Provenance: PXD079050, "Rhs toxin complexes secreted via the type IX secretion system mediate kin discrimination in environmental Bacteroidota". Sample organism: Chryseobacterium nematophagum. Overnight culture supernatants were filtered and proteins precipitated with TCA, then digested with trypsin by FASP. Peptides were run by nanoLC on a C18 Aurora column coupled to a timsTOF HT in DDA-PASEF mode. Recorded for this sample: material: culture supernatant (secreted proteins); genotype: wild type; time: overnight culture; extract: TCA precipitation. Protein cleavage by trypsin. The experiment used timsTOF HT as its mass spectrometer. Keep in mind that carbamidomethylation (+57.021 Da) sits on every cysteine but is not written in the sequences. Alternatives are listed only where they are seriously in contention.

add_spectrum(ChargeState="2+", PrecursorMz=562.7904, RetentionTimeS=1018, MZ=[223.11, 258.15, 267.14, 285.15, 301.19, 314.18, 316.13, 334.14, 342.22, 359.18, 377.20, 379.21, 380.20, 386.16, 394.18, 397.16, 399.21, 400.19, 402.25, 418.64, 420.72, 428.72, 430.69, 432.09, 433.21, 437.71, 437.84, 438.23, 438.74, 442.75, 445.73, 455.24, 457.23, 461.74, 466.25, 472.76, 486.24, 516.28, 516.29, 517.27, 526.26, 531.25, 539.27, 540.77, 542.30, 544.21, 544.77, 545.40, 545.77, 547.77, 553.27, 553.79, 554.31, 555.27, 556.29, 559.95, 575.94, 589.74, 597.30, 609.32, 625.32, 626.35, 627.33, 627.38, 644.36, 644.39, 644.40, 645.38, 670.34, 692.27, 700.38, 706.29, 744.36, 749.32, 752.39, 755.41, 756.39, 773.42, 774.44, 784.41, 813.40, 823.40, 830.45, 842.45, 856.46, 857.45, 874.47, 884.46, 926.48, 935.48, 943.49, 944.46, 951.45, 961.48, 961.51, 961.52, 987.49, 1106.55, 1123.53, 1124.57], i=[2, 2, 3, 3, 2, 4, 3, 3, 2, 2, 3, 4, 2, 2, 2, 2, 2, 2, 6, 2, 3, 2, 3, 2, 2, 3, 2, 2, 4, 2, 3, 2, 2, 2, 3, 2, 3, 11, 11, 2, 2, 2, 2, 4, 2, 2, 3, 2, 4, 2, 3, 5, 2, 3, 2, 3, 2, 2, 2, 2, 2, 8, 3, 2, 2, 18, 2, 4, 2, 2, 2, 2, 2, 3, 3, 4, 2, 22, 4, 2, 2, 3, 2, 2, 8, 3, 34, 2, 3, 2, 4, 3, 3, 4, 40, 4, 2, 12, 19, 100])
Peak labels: y3 +NIR = 402.25 | y4 +N = 516.28 | y5 +K = 644.39 | y6 +E = 773.42 | y7 +T = 874.47 | y8 +S = 961.51 | y5-NH3^2 = 314.18 | y6-H2O = 755.41 | y6-NH3 = 756.39 | y7-H2O = 856.46 | y7-NH3 = 857.45 | y8-H2O = 943.49 | y8-NH3 = 944.46 | b3-H2O = 334.14 | a2 = 223.11 | precursor-H2O^2 = 553.79 | precursor = 1124.57
Sequence: YSTEKNNIR - 70%; or YSTEKNNLR - 30%
The I/L forms fit the peaks equally well.
Precursor neutral mass: 1123.566 Da